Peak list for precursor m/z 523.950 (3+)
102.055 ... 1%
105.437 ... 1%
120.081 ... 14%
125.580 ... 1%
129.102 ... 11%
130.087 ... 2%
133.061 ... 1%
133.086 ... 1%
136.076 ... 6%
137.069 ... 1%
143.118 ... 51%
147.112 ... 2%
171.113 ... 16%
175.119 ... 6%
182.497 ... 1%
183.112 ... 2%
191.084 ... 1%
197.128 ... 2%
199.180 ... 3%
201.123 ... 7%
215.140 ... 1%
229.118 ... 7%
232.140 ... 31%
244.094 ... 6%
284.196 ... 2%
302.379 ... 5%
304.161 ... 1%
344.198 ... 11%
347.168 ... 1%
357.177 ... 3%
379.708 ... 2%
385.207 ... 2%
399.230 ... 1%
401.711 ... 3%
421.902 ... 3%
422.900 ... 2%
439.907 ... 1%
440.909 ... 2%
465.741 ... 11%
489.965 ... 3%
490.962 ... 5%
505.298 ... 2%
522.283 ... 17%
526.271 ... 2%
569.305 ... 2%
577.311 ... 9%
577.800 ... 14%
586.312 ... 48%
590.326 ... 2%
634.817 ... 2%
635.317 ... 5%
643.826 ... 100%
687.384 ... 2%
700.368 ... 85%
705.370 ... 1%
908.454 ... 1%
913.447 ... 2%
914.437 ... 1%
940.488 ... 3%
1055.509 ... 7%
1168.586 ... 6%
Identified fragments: 175.119 = y1 | 232.140 = y2 | 347.168 = y3 | 687.384 = y6 | 344.198 = y6 2+ | 401.711 = y7 2+ | 465.741 = y8 2+ | 522.283 = y9 2+ | 586.312 = y10 2+ | 643.826 = y11 2+ | 700.368 = y12 2+ | 171.113 = b2 | 284.196 = b3 | 913.447 = y8-NH3 | 577.311 = y10-H2O 2+ | 577.800 = y10-NH3 2+ | 634.817 = y11-H2O 2+ | 635.317 = y11-NH3 2+ | 143.118 = a2 | 201.123 = ID-CO internal | 229.118 = ID internal | 244.094 = DQ internal | 357.177 = IDQ internal
Best hit: GIIDQIQDALRDGR
How sure: 99%
Close rivals: none
Calculated monoisotopic mass: 1568.8271 Da; Share of listed intensity explained: 80%; Backbone bonds with an ion: 10 of 13; Protein match: Transmembrane protein 94 (TMEM94, Q12767); Taxon: Homo sapiens; Neutral mass: 1568.828 Da

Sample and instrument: The sample originates from Homo sapiens. Experimental condition: material: cultured breast cancer cells. The protein sample was treated with trypsin for digestion. Tandem mass spectra were obtained by HCD.